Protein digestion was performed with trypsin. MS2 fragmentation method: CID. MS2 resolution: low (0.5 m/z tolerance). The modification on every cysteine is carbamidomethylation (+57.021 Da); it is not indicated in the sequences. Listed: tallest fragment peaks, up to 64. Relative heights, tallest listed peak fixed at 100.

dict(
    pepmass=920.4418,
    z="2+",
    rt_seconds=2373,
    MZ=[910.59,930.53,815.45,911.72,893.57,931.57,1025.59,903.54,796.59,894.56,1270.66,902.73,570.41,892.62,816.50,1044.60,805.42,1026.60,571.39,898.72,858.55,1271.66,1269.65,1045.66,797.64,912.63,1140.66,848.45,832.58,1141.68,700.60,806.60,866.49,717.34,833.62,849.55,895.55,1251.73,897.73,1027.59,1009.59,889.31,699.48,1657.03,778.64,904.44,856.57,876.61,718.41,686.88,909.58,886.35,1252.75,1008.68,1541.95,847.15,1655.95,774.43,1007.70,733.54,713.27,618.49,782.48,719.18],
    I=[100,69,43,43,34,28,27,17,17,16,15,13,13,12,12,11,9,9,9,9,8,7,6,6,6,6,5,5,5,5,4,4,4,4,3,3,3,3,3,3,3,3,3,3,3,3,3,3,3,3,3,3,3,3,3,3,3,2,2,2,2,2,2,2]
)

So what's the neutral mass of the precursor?
The value is 1838.869 Da, the product of (m/z − 1.00728) and 2.

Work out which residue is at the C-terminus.
Arginine [R].

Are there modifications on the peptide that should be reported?
Yes. Modification entry: a heavy SILAC label on R4 and a heavy SILAC label on R15.

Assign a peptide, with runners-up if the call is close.
1. LYQR[+10.0083]EDDNPETVANR[+10.0083] [firm, 99%]

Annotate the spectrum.
  910.59 y8
  930.53 b7
  815.45 b6
  893.57 y8-17
  931.57 b7 13C
  1025.59 y9
  796.59 y7
  894.56 y8-17 13C
  1270.66 b10
  570.41 y5
  892.62 y8-18
  816.50 b6 13C
  1044.60 b8
  1026.60 y9 13C
  571.39 b4
  1271.66 b10 13C
  1269.65 y11
  1045.66 b8 13C
  797.64 y7 13C
  1140.66 y10
  700.60 b5
  1251.73 y11-18
  699.48 y6
  1657.03 b14 13C
  1252.75 y11-18 13C
  1541.95 b13
  1655.95 b14
  782.48 y13^2

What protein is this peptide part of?
Adenylate kinase (adk, P65201), residues 157 to 171.

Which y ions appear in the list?
y5, y6, y7, y8, y9, y10, y11 and y13.

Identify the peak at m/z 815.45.
m/z 815.45 = b6; the first 6 residues (LYQRED), charge 1+.

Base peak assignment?
The signal at m/z 910.59 corresponds to y8, namely the last 8 residues (NPETVANR), charge 1+.